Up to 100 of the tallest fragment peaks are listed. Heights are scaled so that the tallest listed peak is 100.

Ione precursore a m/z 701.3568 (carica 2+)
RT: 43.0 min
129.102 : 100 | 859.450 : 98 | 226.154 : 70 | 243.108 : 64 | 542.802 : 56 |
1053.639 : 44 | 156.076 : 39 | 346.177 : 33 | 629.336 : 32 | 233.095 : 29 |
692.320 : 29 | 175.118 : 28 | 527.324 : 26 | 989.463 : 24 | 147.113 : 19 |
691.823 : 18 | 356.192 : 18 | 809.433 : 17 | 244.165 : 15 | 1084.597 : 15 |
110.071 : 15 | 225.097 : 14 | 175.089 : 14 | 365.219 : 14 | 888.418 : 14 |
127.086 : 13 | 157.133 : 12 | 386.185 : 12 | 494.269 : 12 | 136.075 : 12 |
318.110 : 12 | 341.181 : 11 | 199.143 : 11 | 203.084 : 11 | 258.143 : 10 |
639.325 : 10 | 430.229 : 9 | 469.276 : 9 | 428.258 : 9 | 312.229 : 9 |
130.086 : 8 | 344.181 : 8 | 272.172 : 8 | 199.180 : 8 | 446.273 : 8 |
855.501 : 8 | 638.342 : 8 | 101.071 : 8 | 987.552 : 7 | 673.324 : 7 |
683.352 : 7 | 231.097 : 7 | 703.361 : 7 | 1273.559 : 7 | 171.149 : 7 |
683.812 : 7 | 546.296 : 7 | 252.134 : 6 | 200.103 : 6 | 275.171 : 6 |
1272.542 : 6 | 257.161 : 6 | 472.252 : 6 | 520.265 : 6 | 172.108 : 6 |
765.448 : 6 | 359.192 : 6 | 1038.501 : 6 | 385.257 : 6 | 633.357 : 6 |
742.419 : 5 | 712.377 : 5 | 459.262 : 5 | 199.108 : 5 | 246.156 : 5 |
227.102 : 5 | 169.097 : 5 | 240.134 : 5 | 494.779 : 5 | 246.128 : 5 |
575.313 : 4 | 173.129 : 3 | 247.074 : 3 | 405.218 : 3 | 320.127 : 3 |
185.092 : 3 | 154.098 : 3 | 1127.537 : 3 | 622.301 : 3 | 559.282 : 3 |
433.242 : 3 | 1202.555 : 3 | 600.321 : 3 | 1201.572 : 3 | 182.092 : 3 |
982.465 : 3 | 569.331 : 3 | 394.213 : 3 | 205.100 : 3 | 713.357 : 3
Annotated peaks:
147.113 → y1 +K
275.171 → y2 +Q
433.242 → y4 +SA
633.357 → y6 +LS
859.450 → y8 +PE
430.229 → y8++
987.552 → y9 +K
1084.597 → y10 +P
542.802 → y10++
600.321 → y11++ +D
203.084 → b2 +AM
318.110 → b3 +D
1127.537 → b11
129.102 → y1-H2O
130.086 → y1-NH3
257.161 → y2-H2O
258.143 → y2-NH3
622.301 → b6-H2O
175.089 → a2
341.181 → int. DPK
359.192 → int. LSSA
101.071 → imm Q
Plausible peptides:
#1 AMDPKPELSSAQK (firm, 99%)
Molecular formula: C59H100N16O21S
Calculated mass: 1400.6970 Da
Matched intensity: 31%
Taxon: Homo sapiens
Order not fixed by the main ion series: A1-M2, P6-E7, L8-S9, S10-A11

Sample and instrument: Sample from Homo sapiens. The sample: strain: K562; treatment: none (nuclear proteome); extract: nuclear extract, FASP digest; method: label-free, SAX fractionation; fraction: SAX pH 11. Proteolysis was carried out with trypsin. Fragmentation used: HCD.